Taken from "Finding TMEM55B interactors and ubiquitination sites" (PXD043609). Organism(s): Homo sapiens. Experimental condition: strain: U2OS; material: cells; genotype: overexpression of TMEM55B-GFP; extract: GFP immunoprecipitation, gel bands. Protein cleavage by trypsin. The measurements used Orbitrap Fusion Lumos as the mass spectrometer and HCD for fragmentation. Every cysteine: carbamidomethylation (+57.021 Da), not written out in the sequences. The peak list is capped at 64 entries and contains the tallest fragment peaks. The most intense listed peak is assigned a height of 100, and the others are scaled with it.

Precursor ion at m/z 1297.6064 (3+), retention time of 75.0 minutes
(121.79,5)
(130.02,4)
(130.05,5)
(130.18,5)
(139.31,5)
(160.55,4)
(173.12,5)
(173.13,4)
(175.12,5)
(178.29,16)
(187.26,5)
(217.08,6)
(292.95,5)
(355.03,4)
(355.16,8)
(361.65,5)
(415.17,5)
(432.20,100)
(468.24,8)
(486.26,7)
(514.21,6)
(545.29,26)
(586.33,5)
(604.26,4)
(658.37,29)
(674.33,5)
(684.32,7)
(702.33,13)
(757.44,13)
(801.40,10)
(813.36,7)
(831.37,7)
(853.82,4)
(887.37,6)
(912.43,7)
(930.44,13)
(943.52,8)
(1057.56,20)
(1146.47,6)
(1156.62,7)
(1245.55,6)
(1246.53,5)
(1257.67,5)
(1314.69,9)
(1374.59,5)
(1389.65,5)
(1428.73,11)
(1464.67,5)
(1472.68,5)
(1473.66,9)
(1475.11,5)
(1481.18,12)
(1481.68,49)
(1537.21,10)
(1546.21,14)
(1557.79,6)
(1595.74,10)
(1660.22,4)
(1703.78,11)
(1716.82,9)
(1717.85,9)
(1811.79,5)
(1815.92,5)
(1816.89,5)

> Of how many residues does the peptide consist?
34 amino acid residues.

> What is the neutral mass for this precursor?
The m/z less the proton mass (1.00728), all multiplied by 3, is 3889.797 Da.

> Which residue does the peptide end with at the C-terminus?
Arginine (R)

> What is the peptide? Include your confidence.
VGLSESEVEPSEENSKDCVVCQNGTVNWVLLPCR
Probability: 0.99

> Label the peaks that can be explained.
y1: 175.12
SE internal: 217.08
y3-NH3: 415.17
y3: 432.20
b5-H2O: 468.24
b5: 486.26
y4: 545.29
y5: 658.37
a7: 674.33
b7-H2O: 684.32
b7: 702.33
y6: 757.44
b8: 801.40
b9-H2O: 912.43
b9: 930.44
y7: 943.52
y8: 1057.56
y9: 1156.62
y10: 1257.67
y11: 1314.69
y12: 1428.73
y25-NH3++: 1472.68
y25++: 1481.18
y26-NH3++: 1537.21
y14: 1716.82

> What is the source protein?
Cell growth regulator with RING finger domain protein 1 (CGRRF1, Q99675), residues 257 to 290.

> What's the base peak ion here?
The signal at m/z 432.20 is annotated y3: the last 3 residues (PCR), charge 1+.

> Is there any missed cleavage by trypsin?
Missed cleavages: 1; C-terminal to K16.

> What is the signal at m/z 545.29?
For m/z 545.29, the assignment is y4: the last 4 residues (LPCR), charge 1+.